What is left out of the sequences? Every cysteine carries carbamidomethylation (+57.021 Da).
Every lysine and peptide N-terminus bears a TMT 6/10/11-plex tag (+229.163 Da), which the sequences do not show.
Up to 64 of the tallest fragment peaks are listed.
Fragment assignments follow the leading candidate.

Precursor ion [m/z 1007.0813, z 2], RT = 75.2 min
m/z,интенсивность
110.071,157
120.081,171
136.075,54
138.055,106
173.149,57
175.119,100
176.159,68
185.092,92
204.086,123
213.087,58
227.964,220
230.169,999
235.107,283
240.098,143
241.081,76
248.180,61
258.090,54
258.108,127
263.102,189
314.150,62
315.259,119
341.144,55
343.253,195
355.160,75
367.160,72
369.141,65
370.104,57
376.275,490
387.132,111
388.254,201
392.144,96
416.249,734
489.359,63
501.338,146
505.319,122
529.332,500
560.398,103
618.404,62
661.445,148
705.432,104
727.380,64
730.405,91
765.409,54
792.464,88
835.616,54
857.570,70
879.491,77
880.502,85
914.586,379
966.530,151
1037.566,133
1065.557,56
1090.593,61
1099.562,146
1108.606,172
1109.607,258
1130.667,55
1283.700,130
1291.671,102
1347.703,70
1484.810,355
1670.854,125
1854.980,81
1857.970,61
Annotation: 230.169 (intact tag) | 240.098 (int(AGE-H2O)) | 258.108 (int(AGE)) | 355.160 (int(PAGE)) | 376.275 (y1) | 388.254 (a1) | 416.249 (b1) | 489.359 (y2) | 501.338 (a2) | 529.332 (b2) | 560.398 (y3) | 661.445 (y4) | 857.570 (y6) | 914.586 (y7) | 966.530 (b7-H2O) | 1099.562 (b8) | 1130.667 (y9) | 1484.810 (y13)
Best match: WIPAGETDGPVTALK [fairly high, 90%]
Modifications: only the fixed ones
Error: +6.6 ppm
Matched intensity: 51%
Bonds covered: 9 of 14
Organism: Drosophila melanogaster
Order not shown by the fragments: P3-E6, T7-D8, P10-V11

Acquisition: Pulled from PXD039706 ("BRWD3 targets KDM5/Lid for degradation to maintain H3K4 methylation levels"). This one is from Drosophila melanogaster. The sample: material: embryos; time: 18-24 h after egg laying; extract: anti-HA immunoprecipitation; mixed conditions: BRWD3-HA IP and Oregon-R control IP, 3 replicates each. Enzymatic digestion was performed using trypsin. Note that the data were acquired on Orbitrap Fusion with HCD fragmentation.